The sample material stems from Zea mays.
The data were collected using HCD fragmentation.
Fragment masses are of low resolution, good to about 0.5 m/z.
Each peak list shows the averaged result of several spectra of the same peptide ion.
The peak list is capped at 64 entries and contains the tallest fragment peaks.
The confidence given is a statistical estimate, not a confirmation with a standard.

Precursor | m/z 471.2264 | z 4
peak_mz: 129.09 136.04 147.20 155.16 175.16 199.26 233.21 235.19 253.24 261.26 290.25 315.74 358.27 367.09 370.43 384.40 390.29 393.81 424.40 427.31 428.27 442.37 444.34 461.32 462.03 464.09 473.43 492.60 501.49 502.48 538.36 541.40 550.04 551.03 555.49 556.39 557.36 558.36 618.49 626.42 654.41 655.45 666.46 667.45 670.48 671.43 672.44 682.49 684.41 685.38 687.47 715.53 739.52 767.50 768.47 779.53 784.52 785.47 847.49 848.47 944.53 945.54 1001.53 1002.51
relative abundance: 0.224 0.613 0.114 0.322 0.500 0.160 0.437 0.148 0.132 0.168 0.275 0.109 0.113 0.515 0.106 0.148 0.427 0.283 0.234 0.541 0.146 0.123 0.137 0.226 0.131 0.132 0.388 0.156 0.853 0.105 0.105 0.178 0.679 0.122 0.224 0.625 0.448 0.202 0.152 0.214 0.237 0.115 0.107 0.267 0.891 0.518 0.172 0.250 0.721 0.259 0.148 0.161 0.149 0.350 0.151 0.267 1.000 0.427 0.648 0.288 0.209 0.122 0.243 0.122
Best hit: ILRGDDNPGPYQEHDR - firm, 99%
Mods: none | Monoisotopic mass: 1880.8765 Da | Explained intensity: 58% | Bonds covered: 11 of 15
Annotation: 136.04 immonium Y, 175.16 y1, 199.26 a2, 290.25 y2, 367.09 y9+++, 424.40 y6++, 427.31 y3, 428.27 y3 13C, 501.49 y8++, 538.36 y4-H2O or b5-NH3, 550.04 y9++, 555.49 b5, 556.39 y4, 670.48 b6, 684.41 y5, 685.38 y5 13C, 767.50 b7-NH3, 768.47 b7-NH3 13C, 784.52 b7, 785.47 b7 13C, 847.49 y6, 848.47 y6 13C, 944.53 y7, 945.54 y7 13C, 1001.53 y8, 1002.51 y8 13C